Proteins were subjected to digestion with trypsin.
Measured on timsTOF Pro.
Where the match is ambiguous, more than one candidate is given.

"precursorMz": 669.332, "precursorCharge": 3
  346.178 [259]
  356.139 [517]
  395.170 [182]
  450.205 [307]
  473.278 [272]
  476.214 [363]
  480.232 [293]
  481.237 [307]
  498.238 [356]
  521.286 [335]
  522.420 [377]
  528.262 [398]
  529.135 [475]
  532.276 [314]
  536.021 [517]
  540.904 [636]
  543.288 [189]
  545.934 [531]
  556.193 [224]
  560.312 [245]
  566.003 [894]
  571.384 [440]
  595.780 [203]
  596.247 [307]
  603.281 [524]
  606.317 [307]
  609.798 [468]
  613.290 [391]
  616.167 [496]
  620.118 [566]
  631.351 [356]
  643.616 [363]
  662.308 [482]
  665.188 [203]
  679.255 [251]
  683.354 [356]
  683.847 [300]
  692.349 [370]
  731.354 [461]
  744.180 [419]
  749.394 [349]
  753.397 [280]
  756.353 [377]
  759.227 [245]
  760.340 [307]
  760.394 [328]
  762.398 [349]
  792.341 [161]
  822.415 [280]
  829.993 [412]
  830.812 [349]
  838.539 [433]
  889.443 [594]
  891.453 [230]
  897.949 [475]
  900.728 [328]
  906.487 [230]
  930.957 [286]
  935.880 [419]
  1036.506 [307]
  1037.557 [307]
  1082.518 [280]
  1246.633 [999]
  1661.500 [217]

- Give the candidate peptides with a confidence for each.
  FSQM(ox)LHPIFEEASNIAR
ID confidence: 0.99

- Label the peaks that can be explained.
  473.278  y(4)
476.214  int. SQM(ox)L
543.288  y(5)-NH3
560.312  y(5)
631.351  y(6)
683.354  y(12)-H2O^2
683.847  y(12)-NH3^2
692.349  y(12)^2
760.340  b(6)
760.394  y(7)
822.415  y(14)^2
889.443  y(8)
1036.506  y(9)
1246.633  y(11)